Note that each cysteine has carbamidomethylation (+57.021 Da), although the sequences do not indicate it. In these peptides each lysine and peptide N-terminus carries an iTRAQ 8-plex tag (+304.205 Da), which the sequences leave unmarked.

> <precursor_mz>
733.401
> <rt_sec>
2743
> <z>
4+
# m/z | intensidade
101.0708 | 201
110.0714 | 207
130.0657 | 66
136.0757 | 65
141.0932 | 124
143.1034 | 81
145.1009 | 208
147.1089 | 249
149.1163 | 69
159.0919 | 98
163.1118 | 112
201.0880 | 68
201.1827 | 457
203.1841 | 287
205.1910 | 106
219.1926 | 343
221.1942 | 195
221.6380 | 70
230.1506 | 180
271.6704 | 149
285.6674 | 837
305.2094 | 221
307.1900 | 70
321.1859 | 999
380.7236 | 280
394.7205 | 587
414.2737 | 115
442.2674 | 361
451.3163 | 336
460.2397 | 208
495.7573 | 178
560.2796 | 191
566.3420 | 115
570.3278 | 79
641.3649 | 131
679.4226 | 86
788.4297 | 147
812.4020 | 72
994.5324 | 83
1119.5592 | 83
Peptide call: HQAFMAELASNKEWLDK
How sure: near certain, 99%
Other possibilities: none in contention
Chemical formula: C111[13C]21H208N33[15N]3O36S; Monoisotopic mass: 2929.5888 Da; Intensity explained: 62%; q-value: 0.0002; Protein match: Spectrin beta chain (SPTBN1, A0A8C2XT25); Position in protein: 1353-1369; Organism: Capra hircus; Neutral mass: 2929.575 Da; Residues the ladder does not order: L8-W14
Peak labels:
immonium Q	101.0708
immonium H	110.0714
immonium W	159.0919
int. AE	201.0880
b1++	221.6380
b2++	285.6674
cleaved tag	305.2094
b3++	321.1859
b4++	394.7205
a1+	414.2737
b1+	442.2674
y1+	451.3163
b5++	460.2397
b6++	495.7573
b7++	560.2796
y2+	566.3420
b2+	570.3278
b3+	641.3649
y3+	679.4226
b4+	788.4297
b7+	1119.5592

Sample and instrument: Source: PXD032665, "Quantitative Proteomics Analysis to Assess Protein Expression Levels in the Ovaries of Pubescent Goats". Derived from Capra hircus. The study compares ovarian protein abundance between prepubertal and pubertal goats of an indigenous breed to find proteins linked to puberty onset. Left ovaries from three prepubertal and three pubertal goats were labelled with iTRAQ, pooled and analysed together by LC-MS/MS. Conditions of this sample: strain: Anhui white goat; material: ovary; itraq mix: prepubertal and pubertal ovaries. The peptides come from proteins digested with trypsin. Instrument of acquisition: Q Exactive HF.